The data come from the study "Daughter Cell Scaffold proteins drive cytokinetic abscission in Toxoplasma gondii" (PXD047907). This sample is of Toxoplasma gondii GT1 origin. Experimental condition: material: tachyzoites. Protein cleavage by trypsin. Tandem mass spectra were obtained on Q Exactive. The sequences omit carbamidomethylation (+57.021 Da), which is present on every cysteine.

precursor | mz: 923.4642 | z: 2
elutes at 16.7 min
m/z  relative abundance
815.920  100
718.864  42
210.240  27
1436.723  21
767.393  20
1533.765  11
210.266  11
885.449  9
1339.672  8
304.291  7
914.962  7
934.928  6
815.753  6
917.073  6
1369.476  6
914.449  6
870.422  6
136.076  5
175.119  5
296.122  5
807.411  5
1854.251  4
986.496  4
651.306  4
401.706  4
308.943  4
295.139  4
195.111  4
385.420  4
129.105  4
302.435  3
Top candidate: QSPPPPQQTPQQTQQR [90%]
Mods: none
Formula: C77H124N26O27
Matched intensity: 70%
Cleavages seen: 7 of 15
From protein: Emp24/gp25L/p24 family protein (TGGT1_310750, S7W275)
Residues: 269-284
Protein's organism: Toxoplasma gondii
Identified fragments:
175.12	y1
195.11	internal PP
295.14	b3-H2O
296.12	b3-NH3
718.86	y12²⁺
767.39	y13²⁺
807.41	y14-NH3²⁺
815.92	y14²⁺
885.45	y7
914.45	parent-H2O²⁺
914.96	parent-NH3²⁺
986.50	y8
1339.67	y11
1436.72	y12
1533.77	y13